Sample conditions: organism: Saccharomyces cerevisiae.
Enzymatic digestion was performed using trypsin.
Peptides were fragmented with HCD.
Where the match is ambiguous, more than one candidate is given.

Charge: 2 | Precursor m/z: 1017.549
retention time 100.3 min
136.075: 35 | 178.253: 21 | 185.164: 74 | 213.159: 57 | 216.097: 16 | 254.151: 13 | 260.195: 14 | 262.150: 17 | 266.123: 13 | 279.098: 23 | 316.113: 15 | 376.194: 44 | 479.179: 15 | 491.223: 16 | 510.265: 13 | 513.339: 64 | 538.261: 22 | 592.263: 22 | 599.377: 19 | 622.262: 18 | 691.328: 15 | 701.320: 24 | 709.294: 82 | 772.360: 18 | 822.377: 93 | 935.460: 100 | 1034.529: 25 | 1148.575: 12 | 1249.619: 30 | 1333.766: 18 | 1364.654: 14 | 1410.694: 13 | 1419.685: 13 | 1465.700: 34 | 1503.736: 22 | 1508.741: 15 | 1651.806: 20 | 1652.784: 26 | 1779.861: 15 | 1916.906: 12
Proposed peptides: {"SEIAHYAFTTLTSVPGVLK": 0.90}
PTMs: none
Explained intensity: 20%
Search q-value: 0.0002
Residues whose order the peaks leave open: S1-H5, F8-V14, P15-V17, L18-K19
Annotation:
- y5, 513.339
- Imm-Y, 136.075
- b6, 701.320
- b14-H2O, 1503.736
- b5, 538.261
- y13, 1333.766
- b7, 772.360
- y2, 260.195
- a5, 510.265
Likely co-fragmented peptide: VLYDAEISQIHQSVTDTNVILSMDNSR/3 at m/z 1016.84, with b2 213.159, y2 262.150, y3 376.194, y5 622.262, b6 691.328, y6 709.294, y7 822.377, y8 935.460, y9 1034.529, y10 1148.575, y11 1249.619, y17 1916.906